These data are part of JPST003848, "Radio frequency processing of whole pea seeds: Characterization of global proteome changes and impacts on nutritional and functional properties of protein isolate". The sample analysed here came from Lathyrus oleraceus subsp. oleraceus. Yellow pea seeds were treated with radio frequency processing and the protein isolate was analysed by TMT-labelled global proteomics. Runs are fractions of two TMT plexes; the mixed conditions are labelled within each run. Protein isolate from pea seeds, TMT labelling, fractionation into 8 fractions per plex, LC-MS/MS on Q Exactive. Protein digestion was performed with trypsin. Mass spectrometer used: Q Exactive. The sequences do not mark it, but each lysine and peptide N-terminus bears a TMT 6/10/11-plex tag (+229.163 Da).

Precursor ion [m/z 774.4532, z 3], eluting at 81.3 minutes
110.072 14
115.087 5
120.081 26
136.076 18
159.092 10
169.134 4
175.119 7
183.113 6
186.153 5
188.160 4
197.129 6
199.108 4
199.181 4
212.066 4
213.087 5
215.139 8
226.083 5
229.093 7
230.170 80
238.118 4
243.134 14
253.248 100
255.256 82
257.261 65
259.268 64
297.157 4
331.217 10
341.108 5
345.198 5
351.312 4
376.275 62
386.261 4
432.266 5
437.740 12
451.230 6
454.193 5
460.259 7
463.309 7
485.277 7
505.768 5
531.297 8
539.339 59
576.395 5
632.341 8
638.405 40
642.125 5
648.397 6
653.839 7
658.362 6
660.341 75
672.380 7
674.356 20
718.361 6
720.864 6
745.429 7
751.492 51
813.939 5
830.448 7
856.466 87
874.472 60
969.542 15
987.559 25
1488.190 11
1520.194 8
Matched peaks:
136.076,imm Y
197.129,internal IT-H2O
215.139,internal IT
229.093,internal NN
230.170,whole tag
243.134,internal EI
331.217,b1
376.275,y1
432.266,a2
460.259,b2
531.297,b3
539.339,y2
632.341,a4
638.405,y3
660.341,b4
751.492,y4
856.466,b6-H2O
874.472,b6
969.542,b7-H2O
987.559,b7
Top hit: TEAEITLLENNIIVYK (near certain)
Precursor error: +3.5 ppm
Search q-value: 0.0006
Protein: Coatomer subunit zeta (KIW84_045843, A0A9D4XP95)
Position in protein: 96-111
Protein's organism: Pisum sativum
Residues whose order the peaks leave open: I5-T6, L8-I12